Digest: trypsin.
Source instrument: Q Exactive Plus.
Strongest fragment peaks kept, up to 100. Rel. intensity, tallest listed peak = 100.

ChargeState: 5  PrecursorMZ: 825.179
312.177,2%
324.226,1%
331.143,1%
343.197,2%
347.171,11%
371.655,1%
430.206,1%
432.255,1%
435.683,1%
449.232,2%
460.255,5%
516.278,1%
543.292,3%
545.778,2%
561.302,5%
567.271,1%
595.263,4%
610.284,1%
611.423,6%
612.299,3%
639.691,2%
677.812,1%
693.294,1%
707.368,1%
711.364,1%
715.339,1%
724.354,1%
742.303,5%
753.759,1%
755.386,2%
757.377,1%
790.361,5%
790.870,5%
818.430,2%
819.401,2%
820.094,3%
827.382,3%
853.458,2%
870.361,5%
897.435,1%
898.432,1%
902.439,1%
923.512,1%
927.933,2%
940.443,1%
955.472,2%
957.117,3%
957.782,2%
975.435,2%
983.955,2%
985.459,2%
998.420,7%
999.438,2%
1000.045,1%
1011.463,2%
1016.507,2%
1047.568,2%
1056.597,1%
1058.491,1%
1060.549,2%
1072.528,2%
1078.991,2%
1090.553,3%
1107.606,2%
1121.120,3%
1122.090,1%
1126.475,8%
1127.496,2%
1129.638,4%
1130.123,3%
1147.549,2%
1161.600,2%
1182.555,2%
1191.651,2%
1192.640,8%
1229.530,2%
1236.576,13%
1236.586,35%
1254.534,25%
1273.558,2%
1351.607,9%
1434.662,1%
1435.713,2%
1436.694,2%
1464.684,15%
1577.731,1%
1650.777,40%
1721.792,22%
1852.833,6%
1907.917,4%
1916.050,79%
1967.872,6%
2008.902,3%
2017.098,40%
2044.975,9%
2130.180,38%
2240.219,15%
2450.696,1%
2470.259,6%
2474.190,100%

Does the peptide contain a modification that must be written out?
Yes, it bears oxidation on M6.

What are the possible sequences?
{"RGSMYM[Oxidation]QQQQPLLSTQDFNMAADIDPQNADVYHHR": "good, 90%", "RGSM[Oxidation]YMQQQQPLLSTQDFNMAADIDPQNADVYHHR": "speculative, 10%"}
Same sequence; the site is what is uncertain.

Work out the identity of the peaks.
312.177: y2 | 449.232: y3 | 612.299: y4 | 711.364: y5 | 897.435: y7 | 1011.463: y8 | 1236.586: y10 | 790.361: y13(2+) | 1650.777: y14 | 1721.792: y15 | 1852.833: y16 | 983.955: y17(2+) | 1229.530: y21(2+) | 1434.662: y25(2+) | 595.263: b5 | 742.303: b6 | 371.655: b6(2+) | 870.361: b7 | 435.683: b7(2+) | 998.420: b8 | 1126.475: b9 | 1254.534: b10 | 1351.607: b11 | 1464.684: b12 | 1577.731: b13 | 2008.902: b17 | 1236.576: b21(2+) | 610.284: y10-NH3(2+) | 975.435: y17-NH3(2+) | 567.271: a5 | 324.226: int(PLL) | 790.870: y13(2+) isotope | 898.432: y7 isotope